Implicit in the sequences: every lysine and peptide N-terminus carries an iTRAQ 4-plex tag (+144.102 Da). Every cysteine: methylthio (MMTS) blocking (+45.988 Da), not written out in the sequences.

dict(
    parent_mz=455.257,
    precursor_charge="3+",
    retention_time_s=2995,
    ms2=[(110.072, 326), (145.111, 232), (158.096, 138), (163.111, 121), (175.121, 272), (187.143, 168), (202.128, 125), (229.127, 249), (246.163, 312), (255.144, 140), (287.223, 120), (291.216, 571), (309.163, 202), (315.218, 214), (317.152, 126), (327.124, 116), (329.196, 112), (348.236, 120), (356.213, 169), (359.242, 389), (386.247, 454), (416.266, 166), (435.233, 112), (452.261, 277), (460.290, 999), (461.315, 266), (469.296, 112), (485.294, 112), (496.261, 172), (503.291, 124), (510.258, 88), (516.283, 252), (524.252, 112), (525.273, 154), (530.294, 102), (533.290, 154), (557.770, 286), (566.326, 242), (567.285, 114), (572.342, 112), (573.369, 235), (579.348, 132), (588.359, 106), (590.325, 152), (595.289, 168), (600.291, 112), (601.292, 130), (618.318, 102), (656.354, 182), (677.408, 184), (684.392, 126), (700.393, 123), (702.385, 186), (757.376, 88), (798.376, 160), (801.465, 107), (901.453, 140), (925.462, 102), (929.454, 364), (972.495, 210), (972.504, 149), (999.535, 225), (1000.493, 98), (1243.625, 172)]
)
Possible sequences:
- GIAM[+15.9949]GPSEGLK (98%)
Calculated monoisotopic mass: 1362.7421 Da
From protein: ATP synthase subunit beta (atpD, A0A2W1K1F3)
Precursor neutral mass: 1362.749 Da
Order not shown by the fragments: G5-P6, S7-E8, G9-L10
Peaks accounted for: 291.216 (y1); 461.315 (y3); 677.408 (y5); 525.273 (y9²⁺); 202.128 (b1); 315.218 (b2); 386.247 (b3); 533.290 (b4); 572.342 (y4-H2O); 287.223 (a2); 145.111 (intact tag)

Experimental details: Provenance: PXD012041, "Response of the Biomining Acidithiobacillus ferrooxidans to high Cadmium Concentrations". This one is from Acidithiobacillus ferrooxidans ATCC 53993. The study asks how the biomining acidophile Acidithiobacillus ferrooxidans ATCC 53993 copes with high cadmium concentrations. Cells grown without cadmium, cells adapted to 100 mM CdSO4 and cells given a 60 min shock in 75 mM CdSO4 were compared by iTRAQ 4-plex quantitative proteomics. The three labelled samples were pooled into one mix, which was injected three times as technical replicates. Conditions of this sample: strain: ATCC 53993; material: cells; itraq mix: control (114), adapted to 100 mM CdSO4 (115), 60 min shock in 75 mM CdSO4 (116). Digestion of the proteins employed trypsin. Note that the instrument was TripleTOF 5600.